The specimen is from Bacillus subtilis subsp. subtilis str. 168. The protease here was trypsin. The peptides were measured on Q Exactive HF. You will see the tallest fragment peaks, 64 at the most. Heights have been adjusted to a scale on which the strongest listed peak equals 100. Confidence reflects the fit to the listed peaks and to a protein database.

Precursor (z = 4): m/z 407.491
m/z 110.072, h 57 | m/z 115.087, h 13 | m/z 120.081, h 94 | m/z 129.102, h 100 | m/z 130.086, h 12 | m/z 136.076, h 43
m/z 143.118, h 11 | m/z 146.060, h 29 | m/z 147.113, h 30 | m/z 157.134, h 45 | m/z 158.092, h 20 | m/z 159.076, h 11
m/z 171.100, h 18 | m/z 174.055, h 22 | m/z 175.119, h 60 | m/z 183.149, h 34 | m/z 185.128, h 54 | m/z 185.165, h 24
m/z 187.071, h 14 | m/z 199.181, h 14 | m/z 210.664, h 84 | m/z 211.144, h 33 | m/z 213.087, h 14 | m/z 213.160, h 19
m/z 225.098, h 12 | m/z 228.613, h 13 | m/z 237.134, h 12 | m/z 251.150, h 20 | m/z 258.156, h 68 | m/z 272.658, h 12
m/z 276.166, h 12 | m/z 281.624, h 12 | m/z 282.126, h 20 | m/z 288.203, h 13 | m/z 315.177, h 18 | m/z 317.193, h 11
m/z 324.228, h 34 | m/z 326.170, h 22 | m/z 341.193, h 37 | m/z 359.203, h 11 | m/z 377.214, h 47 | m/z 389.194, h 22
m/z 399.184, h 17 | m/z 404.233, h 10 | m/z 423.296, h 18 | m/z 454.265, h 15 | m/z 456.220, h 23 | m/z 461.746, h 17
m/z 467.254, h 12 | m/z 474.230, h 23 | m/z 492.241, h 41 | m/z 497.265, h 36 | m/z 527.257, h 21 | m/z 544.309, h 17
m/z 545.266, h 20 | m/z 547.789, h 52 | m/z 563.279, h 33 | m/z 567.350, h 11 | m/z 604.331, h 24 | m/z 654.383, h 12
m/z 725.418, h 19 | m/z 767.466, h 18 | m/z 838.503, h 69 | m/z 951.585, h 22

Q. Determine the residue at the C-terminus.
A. R, arginine.

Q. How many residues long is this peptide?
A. 15 residues long.

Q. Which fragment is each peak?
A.
y1	175.119
y2	276.166
y3	377.214
y4	492.241
y5	563.279
b2	185.128
b7	725.418
b8	838.503
b9	951.585
y1-NH3	158.092
y2-H2O	258.156
y3-H2O	359.203
y4-H2O	474.230
y5-H2O	545.266
a2	157.134
PDL internal	326.170
LKPD internal	454.265

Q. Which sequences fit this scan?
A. IASLKPDLIIADTTR (confidence 99%)

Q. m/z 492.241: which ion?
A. The ion observed at m/z 492.241 is y4. It represents the last 4 residues (DTTR), charge 1+.